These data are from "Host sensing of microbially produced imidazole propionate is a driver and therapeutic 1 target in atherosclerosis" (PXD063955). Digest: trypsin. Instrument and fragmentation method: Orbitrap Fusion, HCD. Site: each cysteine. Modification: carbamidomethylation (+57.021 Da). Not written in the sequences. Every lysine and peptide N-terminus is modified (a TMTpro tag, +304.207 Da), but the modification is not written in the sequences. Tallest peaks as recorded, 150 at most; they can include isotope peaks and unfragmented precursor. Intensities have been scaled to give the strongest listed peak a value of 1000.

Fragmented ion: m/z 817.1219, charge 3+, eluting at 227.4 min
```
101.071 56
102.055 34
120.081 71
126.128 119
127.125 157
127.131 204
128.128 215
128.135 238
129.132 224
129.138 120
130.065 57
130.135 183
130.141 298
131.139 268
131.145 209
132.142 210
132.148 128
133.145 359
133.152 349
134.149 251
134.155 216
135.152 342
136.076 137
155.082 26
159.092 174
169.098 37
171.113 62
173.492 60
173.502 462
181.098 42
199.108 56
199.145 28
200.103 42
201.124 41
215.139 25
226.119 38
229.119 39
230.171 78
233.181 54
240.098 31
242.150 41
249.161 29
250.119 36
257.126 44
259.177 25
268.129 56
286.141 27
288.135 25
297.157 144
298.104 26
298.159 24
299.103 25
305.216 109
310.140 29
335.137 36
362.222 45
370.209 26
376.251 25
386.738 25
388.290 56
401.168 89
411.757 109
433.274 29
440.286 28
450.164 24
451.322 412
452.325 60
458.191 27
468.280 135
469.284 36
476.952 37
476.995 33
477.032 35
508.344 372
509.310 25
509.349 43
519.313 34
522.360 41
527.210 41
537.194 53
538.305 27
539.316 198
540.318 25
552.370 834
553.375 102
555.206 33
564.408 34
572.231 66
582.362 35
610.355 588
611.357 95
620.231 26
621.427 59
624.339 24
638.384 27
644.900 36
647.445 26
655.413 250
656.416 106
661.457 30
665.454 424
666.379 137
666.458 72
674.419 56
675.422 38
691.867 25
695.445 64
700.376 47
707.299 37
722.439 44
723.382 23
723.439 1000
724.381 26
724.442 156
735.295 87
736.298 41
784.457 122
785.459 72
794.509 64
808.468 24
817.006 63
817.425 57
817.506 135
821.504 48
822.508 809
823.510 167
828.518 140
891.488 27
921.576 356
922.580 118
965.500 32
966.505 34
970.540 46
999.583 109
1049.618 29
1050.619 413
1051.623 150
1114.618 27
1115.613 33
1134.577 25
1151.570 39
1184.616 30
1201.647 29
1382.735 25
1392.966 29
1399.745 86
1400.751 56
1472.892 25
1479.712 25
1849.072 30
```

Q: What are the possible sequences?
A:
1) YAALVVEPTSDGNYITK (near certain, 99%)

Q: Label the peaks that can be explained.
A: immonium E = 102.055, reporter ion = 126.128, reporter ion = 127.125, reporter ion = 127.131, reporter ion = 128.128, reporter ion = 128.135, reporter ion = 129.132, reporter ion = 129.138, reporter ion = 130.135, reporter ion = 130.141, reporter ion = 131.139, reporter ion = 131.145, reporter ion = 132.142, reporter ion = 132.148, reporter ion = 133.145, reporter ion = 133.152, reporter ion = 134.149, reporter ion = 134.155, reporter ion = 135.152, immonium Y = 136.076, internal PT-CO = 171.113, internal PT-H2O = 181.098, internal PT = 199.108, internal VV = 199.145, internal VE-CO = 201.124, internal IT = 215.139, internal VE = 229.119, internal PTS-H2O = 268.129, internal PTS = 286.141, intact tag = 305.216, internal GNY = 335.137, internal PTSD = 401.168, a1 = 440.286, internal DGNY = 450.164, y1 = 451.322, y1 13C = 452.325, internal PTSDG = 458.191, b1 = 468.280, b1 13C = 469.284, b2 = 539.316, b2 13C = 540.318, y2 = 552.370, y2 13C = 553.375, internal PTSDGN = 572.231, a3 = 582.362, b3 = 610.355, b3 13C = 611.357, y3-H2O = 647.445, y3 = 665.454, y3 13C = 666.458, y10-NH3^2 = 691.867, a4 = 695.445, y10^2 = 700.376, b4 = 723.439, b4 13C = 724.442, a5 = 794.509, b5 = 822.508, b5 13C = 823.510, y4 = 828.518, b6 = 921.576, b6 13C = 922.580, y6 = 999.583, b7 = 1050.619, b7 13C = 1051.623, y7 = 1114.618, y7 13C = 1115.613, y8-NH3 = 1184.616, y8 = 1201.647, y10 = 1399.745, y10 13C = 1400.751

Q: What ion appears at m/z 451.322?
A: The peak at m/z 451.322 is y1: the last residue (K), charge 1+.

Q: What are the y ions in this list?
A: y1, y2, y3, y4, y6, y7, y8 and y10.